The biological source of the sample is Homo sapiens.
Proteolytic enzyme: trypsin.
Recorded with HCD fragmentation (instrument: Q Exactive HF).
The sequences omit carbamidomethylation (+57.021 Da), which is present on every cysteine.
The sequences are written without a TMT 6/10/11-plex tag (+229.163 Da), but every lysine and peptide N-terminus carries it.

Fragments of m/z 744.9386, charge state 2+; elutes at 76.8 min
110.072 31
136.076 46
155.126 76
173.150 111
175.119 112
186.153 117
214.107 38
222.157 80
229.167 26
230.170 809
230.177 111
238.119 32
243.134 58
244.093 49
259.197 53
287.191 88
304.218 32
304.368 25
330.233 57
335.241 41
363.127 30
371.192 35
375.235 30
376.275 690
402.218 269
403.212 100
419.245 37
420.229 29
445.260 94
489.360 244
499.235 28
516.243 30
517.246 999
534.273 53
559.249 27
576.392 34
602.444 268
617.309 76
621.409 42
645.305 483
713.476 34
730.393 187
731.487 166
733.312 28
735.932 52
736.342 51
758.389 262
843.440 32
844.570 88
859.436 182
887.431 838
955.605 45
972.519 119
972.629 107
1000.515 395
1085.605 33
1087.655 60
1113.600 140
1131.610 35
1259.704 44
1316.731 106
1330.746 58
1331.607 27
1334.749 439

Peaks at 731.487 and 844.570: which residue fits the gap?
Taking the difference yields 113.083, in agreement with leucine or isoleucine (L/I), residue mass 113.084.

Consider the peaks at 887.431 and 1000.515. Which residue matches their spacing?
That is a gap of 113.084, so it matches leucine or isoleucine (L/I) (residue mass 113.084).

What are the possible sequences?
GDDQLELIK
Conf.: high, 99%
Also possible: none close

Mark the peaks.
- tag ion, 230.170
- int. LE, 243.134
- int. DQ, 244.093
- a(1), 259.197
- b(1), 287.191
- int. QLE, 371.192
- y(1), 376.275
- b(2), 402.218
- y(2), 489.360
- b(3)-H2O, 499.235
- b(3), 517.246
- y(3), 602.444
- a(4), 617.309
- b(4), 645.305
- y(4)-H2O, 713.476
- a(5), 730.393
- y(4), 731.487
- p-H2O^2, 735.932
- b(5), 758.389
- y(5), 844.570
- a(6), 859.436
- b(6), 887.431
- y(6)-NH3, 955.605
- a(7), 972.519
- y(6), 972.629
- b(7), 1000.515
- a(8), 1085.605
- y(7), 1087.655
- b(8), 1113.600

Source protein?
Heterogeneous nuclear ribonucleoprotein C-like 1 (HNRNPCL1, O60812), residues 263 to 271; number of other genes with the same peptide: 1.

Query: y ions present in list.
y1, y2, y3, y4, y5, y6 and y7.